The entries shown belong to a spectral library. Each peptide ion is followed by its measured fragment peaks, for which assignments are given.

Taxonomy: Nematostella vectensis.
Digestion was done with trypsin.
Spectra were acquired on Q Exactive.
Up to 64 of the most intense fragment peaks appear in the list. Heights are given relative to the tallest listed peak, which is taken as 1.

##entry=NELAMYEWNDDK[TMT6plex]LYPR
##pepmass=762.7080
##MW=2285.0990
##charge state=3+
# peak_mz	INTENSITY	label
102.055	0.260	E immonium
104.053	0.103	M immonium
110.071	0.107
112.087	0.049	R-NH3 immonium
120.081	0.065
133.043	0.060
136.075	0.291	Y immonium
140.046	0.048
157.060	0.091
159.091	0.101	W immonium
171.076	0.084
175.089	0.056	internal AM-CO
175.118	0.205	y1
176.159	0.088
181.060	0.105
185.055	0.118
185.128	0.089	internal LA
198.086	0.046
199.071	0.244
203.084	0.073	internal AM
215.138	0.040
216.097	0.692	a2
225.122	0.050
226.081	0.351	b2-H2O
230.169	0.386	tag ion
244.092	1.000	b2
252.133	0.053
255.144	0.168	y2-NH3
265.117	0.050	internal YE-CO
267.115	0.114	internal MY-CO
271.146	0.045
272.171	0.273	y2
288.202	0.072
293.112	0.068	internal YE
295.110	0.040	internal MY
298.138	0.096
324.154	0.045
339.165	0.078	b3-H2O
357.175	0.456	b3
366.146	0.039	internal AMY
376.274	0.200
424.152	0.041	internal MYE
428.212	0.112	b4
435.233	0.060	y3
473.326	0.055
489.358	0.042
548.317	0.042	y4
747.444	0.046
862.465	0.044
905.573	0.593	y5
1020.599	0.352	y6
1135.619	0.077	y7
1232.641	0.039	y8-NH3
1249.673	0.159	y8
1435.747	0.344	y9
1546.774	0.039	y10-H2O
1564.789	0.152	y10
1570.727	0.069
1727.848	0.238	y11
1771.781	0.048
1772.808	0.083
1858.888	0.194	y12
1929.926	0.194	y13
2043.011	0.067	y14
$$$$
P(correct): 99%